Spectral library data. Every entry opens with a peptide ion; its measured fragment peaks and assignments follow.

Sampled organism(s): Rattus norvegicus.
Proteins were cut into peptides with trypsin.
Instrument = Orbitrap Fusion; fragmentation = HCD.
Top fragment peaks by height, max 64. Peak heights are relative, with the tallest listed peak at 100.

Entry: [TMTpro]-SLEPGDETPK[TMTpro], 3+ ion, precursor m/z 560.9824
	mz=120.081 int=6.2
	mz=136.076 int=3.7
	mz=155.082 int=10.1 (PG internal)
	mz=158.093 int=3.2
	mz=167.082 int=3.0
	mz=173.056 int=4.8 (GD internal)
	mz=175.119 int=7.2
	mz=181.098 int=3.6
	mz=185.056 int=2.5
	mz=185.092 int=4.3
	mz=187.072 int=5.5
	mz=198.124 int=5.3
	mz=201.087 int=6.6
	mz=209.092 int=4.4
	mz=213.087 int=6.4 (ET-H2O internal)
	mz=217.082 int=3.0 (DE-CO internal)
	mz=226.362 int=3.4
	mz=230.078 int=14.4
	mz=230.171 int=13.4
	mz=231.098 int=2.8 (ET internal)
	mz=232.178 int=3.5
	mz=233.181 int=5.3
	mz=245.077 int=8.6 (DE internal)
	mz=248.194 int=2.5
	mz=270.109 int=58.3 (PGD internal)
	mz=274.690 int=37.9 (y2 2+)
	mz=301.115 int=6.2
	mz=302.099 int=4.5 (GDE internal)
	mz=303.178 int=3.1
	mz=305.215 int=19.8 (whole tag)
	mz=323.225 int=2.7
	mz=329.678 int=16.3
	mz=353.146 int=2.5
	mz=359.197 int=4.3
	mz=364.189 int=16.7
	mz=364.252 int=4.1 (a1)
	mz=371.157 int=9.5
	mz=373.194 int=11.5
	mz=374.236 int=4.8
	mz=381.141 int=4.1
	mz=388.288 int=9.2
	mz=392.247 int=35.6 (b1)
	mz=399.152 int=17.0 (EPGD internal)
	mz=402.247 int=4.0
	mz=406.734 int=3.5
	mz=451.321 int=61.1 (y1)
	mz=473.284 int=5.1
	mz=477.337 int=10.4 (a2)
	mz=482.189 int=2.5
	mz=487.321 int=7.1 (b2-H2O)
	mz=505.331 int=34.8 (b2)
	mz=521.290 int=13.5
	mz=548.374 int=100.0 (y2)
	mz=606.379 int=21.4 (a3)
	mz=616.364 int=3.2 (b3-H2O)
	mz=620.353 int=7.4
	mz=633.371 int=2.5
	mz=634.374 int=88.9 (b3)
	mz=649.422 int=4.2 (y3)
	mz=691.390 int=7.1
	mz=788.449 int=3.7 (b5)
	mz=820.433 int=5.5
	mz=903.475 int=11.2 (b6)
	mz=1032.520 int=3.1 (b7)
Confidence in the match: 99%

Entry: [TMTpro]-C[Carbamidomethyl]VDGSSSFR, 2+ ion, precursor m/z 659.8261
	mz=120.081 int=16.3 (imm(F))
	mz=158.093 int=16.2 (y1-NH3)
	mz=175.119 int=49.7 (y1)
	mz=179.170 int=3.0
	mz=190.098 int=7.1
	mz=207.113 int=6.1
	mz=221.640 int=3.7
	mz=226.289 int=5.3
	mz=230.171 int=15.7
	mz=232.177 int=4.8
	mz=233.181 int=8.0
	mz=279.154 int=8.8
	mz=305.161 int=9.4 (y2-NH3)
	mz=305.215 int=18.1 (whole tag)
	mz=314.673 int=8.6
	mz=322.188 int=5.5 (y2)
	mz=322.242 int=4.7
	mz=323.185 int=5.4
	mz=348.258 int=5.4
	mz=350.236 int=9.1
	mz=364.705 int=4.0
	mz=374.237 int=3.6
	mz=376.252 int=5.1
	mz=378.702 int=16.5
	mz=392.194 int=4.8 (y3-NH3)
	mz=409.221 int=6.0 (y3)
	mz=419.258 int=23.9
	mz=434.258 int=3.4
	mz=437.252 int=3.4 (a1)
	mz=442.274 int=3.2
	mz=451.321 int=6.5
	mz=465.246 int=12.3 (b1)
	mz=504.347 int=10.4
	mz=508.342 int=5.1
	mz=523.321 int=4.1
	mz=532.343 int=14.8
	mz=546.260 int=18.3
	mz=549.369 int=7.8
	mz=557.301 int=6.9
	mz=564.315 int=4.0 (b2)
	mz=585.301 int=4.2
	mz=595.376 int=3.0
	mz=610.295 int=3.6
	mz=622.296 int=8.8 (y6-H2O)
	mz=623.280 int=3.7 (y6-NH3)
	mz=628.339 int=9.0
	mz=632.407 int=3.7
	mz=640.306 int=100.0 (y6)
	mz=679.342 int=9.4 (b3)
	mz=736.362 int=4.0 (b4)
	mz=738.305 int=4.3 (y7-NH3)
	mz=755.334 int=5.1 (y7)
	mz=756.397 int=4.6
	mz=823.395 int=3.3 (b5)
	mz=854.399 int=3.7 (y8)
	mz=892.416 int=3.0 (b6-H2O)
	mz=1140.479 int=8.8
	mz=1143.494 int=6.5
	mz=1157.504 int=18.6
	mz=1158.503 int=24.4
	mz=1160.513 int=14.2
	mz=1161.515 int=17.8
	mz=1163.641 int=3.3
	mz=1165.643 int=5.3
Confidence in the match: 99%

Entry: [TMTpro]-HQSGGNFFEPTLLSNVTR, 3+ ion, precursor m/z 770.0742
	mz=120.081 int=61.7 (imm(F))
	mz=158.093 int=5.0 (y1-NH3)
	mz=171.113 int=13.9 (PT-CO internal)
	mz=175.119 int=26.5 (y1)
	mz=181.098 int=19.6 (PT-H2O internal)
	mz=187.144 int=5.4
	mz=199.108 int=15.8 (PT internal)
	mz=202.083 int=8.2 (SN internal)
	mz=207.643 int=7.0
	mz=230.154 int=12.3
	mz=230.171 int=6.2
	mz=234.124 int=4.7
	mz=259.141 int=9.5 (y2-NH3)
	mz=267.150 int=7.4
	mz=276.167 int=7.2 (y2)
	mz=277.119 int=4.5 (FE internal)
	mz=285.670 int=21.6 (b2 2+)
	mz=294.182 int=14.8 (PTL-H2O internal)
	mz=305.215 int=9.9 (whole tag)
	mz=310.140 int=4.6
	mz=312.192 int=13.0 (PTL internal)
	mz=316.126 int=6.0 (SGGN internal)
	mz=320.181 int=5.3 (b3-H2O 2+)
	mz=329.186 int=21.8 (b3 2+)
	mz=348.692 int=8.8 (b4-H2O 2+)
	mz=357.697 int=13.0 (b4 2+)
	mz=375.236 int=5.0 (y3)
	mz=386.208 int=28.9 (b5 2+)
	mz=414.279 int=22.4 (a1)
	mz=420.718 int=21.9
	mz=429.232 int=24.4
	mz=434.224 int=7.6 (b6-H2O 2+)
	mz=434.714 int=9.7 (b6-NH3 2+)
	mz=442.274 int=68.2 (b1)
	mz=443.229 int=100.0 (b6 2+)
	mz=451.321 int=6.3
	mz=472.253 int=5.6 (y4-NH3)
	mz=489.279 int=7.4 (y4)
	mz=494.252 int=12.1
	mz=502.766 int=22.8
	mz=508.249 int=4.8 (b7-NH3 2+)
	mz=516.764 int=30.4 (b7 2+)
	mz=542.338 int=4.7 (a2)
	mz=567.788 int=5.7
	mz=570.333 int=28.9 (b2)
	mz=576.312 int=30.8 (y5)
	mz=657.366 int=9.1 (b3)
	mz=689.396 int=26.8 (y6)
	mz=706.407 int=6.1
	mz=714.387 int=5.5 (b4)
	mz=802.480 int=20.2 (y7)
	mz=885.452 int=23.4 (b6)
	mz=903.528 int=18.7 (y8)
	mz=956.553 int=6.0
	mz=982.570 int=7.9 (y9-H2O)
	mz=1000.581 int=90.7 (y9)
	mz=1004.525 int=5.1 (a7)
	mz=1032.521 int=6.6 (b7)
	mz=1111.614 int=5.6 (y10-H2O)
	mz=1112.616 int=7.1 (y10-H2O M+1)
	mz=1129.624 int=14.9 (y10)
	mz=1130.627 int=18.6 (y10 M+1)
	mz=1276.692 int=8.7 (y11)
	mz=1277.695 int=10.3 (y11 M+1)
Confidence in the match: 99%

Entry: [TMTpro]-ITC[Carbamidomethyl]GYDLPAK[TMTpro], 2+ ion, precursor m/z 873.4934
	mz=136.076 int=5.2 (imm(Y))
	mz=158.093 int=8.0
	mz=175.119 int=39.5
	mz=179.170 int=9.3
	mz=197.129 int=6.8
	mz=200.140 int=5.9
	mz=214.156 int=8.7
	mz=224.140 int=5.6
	mz=228.135 int=6.1
	mz=230.171 int=50.8
	mz=231.098 int=6.1
	mz=232.177 int=8.4
	mz=233.181 int=33.2
	mz=242.150 int=14.1
	mz=262.086 int=10.2 (TC[Carbamidomethyl] internal)
	mz=288.204 int=7.2
	mz=303.344 int=5.7
	mz=304.231 int=6.0
	mz=305.215 int=65.4 (whole tag)
	mz=323.226 int=5.8
	mz=352.199 int=12.4
	mz=353.182 int=27.0
	mz=370.209 int=23.4
	mz=388.184 int=6.2
	mz=388.288 int=12.2
	mz=390.248 int=5.1
	mz=390.304 int=39.9 (a1)
	mz=418.299 int=65.6 (b1)
	mz=451.268 int=5.4
	mz=451.321 int=69.5 (y1)
	mz=465.247 int=8.4
	mz=469.280 int=7.4
	mz=496.151 int=8.5 (C[Carbamidomethyl]GYD internal)
	mz=519.347 int=21.0 (b2)
	mz=522.358 int=8.1 (y2)
	mz=538.353 int=27.7
	mz=580.273 int=19.0
	mz=597.200 int=6.5
	mz=619.411 int=100.0 (y3)
	mz=651.384 int=5.7 (a3)
	mz=651.438 int=7.1
	mz=679.378 int=8.6 (b3)
	mz=681.322 int=15.0
	mz=732.496 int=27.8 (y4)
	mz=736.400 int=16.0 (b4)
	mz=753.396 int=6.2
	mz=780.389 int=11.5
	mz=829.453 int=7.7
	mz=847.524 int=6.4 (y5)
	mz=855.469 int=33.9
	mz=856.454 int=22.5
	mz=867.421 int=6.3
	mz=871.467 int=9.6 (a5)
	mz=899.463 int=5.6 (b5)
	mz=981.465 int=13.5
	mz=982.469 int=19.4
	mz=1014.492 int=79.4 (b6)
	mz=1094.546 int=9.0
	mz=1095.552 int=13.0
	mz=1127.576 int=18.8 (b7)
	mz=1584.842 int=5.8
	mz=1585.845 int=6.6
	mz=1588.851 int=6.3
	mz=1591.859 int=5.2
Confidence in the match: 99%

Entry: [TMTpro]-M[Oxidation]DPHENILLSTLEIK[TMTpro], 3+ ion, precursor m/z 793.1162
	mz=136.076 int=2.6
	mz=166.061 int=5.7
	mz=207.125 int=10.0 (PH-CO internal)
	mz=215.140 int=3.7 (TL internal)
	mz=228.135 int=2.6 (NI internal)
	mz=230.171 int=9.8
	mz=233.181 int=4.5
	mz=235.119 int=39.2 (PH internal)
	mz=244.093 int=4.4 (EN internal)
	mz=267.109 int=2.6 (HE internal)
	mz=284.161 int=4.3
	mz=305.215 int=7.0 (whole tag)
	mz=355.202 int=2.4
	mz=357.177 int=3.3 (ENI internal)
	mz=363.142 int=2.8 (HEN-H2O internal)
	mz=364.162 int=10.8 (PHE internal)
	mz=369.200 int=3.7
	mz=381.152 int=4.1 (HEN internal)
	mz=387.201 int=14.7
	mz=388.289 int=3.0
	mz=401.199 int=16.0 (b4 2+)
	mz=409.147 int=6.8
	mz=433.721 int=7.1
	mz=450.210 int=6.6
	mz=451.321 int=50.7 (y1)
	mz=451.722 int=5.1
	mz=452.251 int=4.4 (b1)
	mz=465.720 int=23.5 (b5 2+)
	mz=476.256 int=2.7
	mz=476.745 int=2.5
	mz=478.206 int=35.6 (PHEN internal)
	mz=490.743 int=15.2
	mz=502.276 int=4.8
	mz=503.279 int=100.0 (b2-CH4SO)
	mz=508.744 int=9.9
	mz=522.240 int=2.7
	mz=522.742 int=54.0 (b6 2+)
	mz=523.738 int=3.1
	mz=533.287 int=4.7
	mz=546.268 int=3.6
	mz=547.285 int=9.1
	mz=563.295 int=15.8
	mz=564.405 int=25.3 (y2)
	mz=565.286 int=18.9
	mz=566.275 int=4.5
	mz=567.278 int=97.6 (b2)
	mz=579.284 int=25.3 (b7 2+)
	mz=591.290 int=20.5 (PHENI internal)
	mz=600.333 int=4.5 (b3-CH4SO)
	mz=603.827 int=4.0
	mz=635.826 int=9.1 (b8 2+)
	mz=664.331 int=3.5 (b3)
	mz=675.438 int=5.1 (y3-H2O)
	mz=676.379 int=3.4
	mz=693.448 int=20.1 (y3)
	mz=704.374 int=8.6 (PHENIL internal)
	mz=737.391 int=3.4 (b4-CH4SO)
	mz=801.388 int=3.2 (b4)
	mz=806.532 int=9.6 (y4)
	mz=817.456 int=2.6
	mz=907.580 int=6.7 (y5)
	mz=980.479 int=2.7 (b6-CH4SO)
	mz=994.612 int=12.3 (y6)
	mz=1107.698 int=5.2 (y7)
Confidence in the match: 99%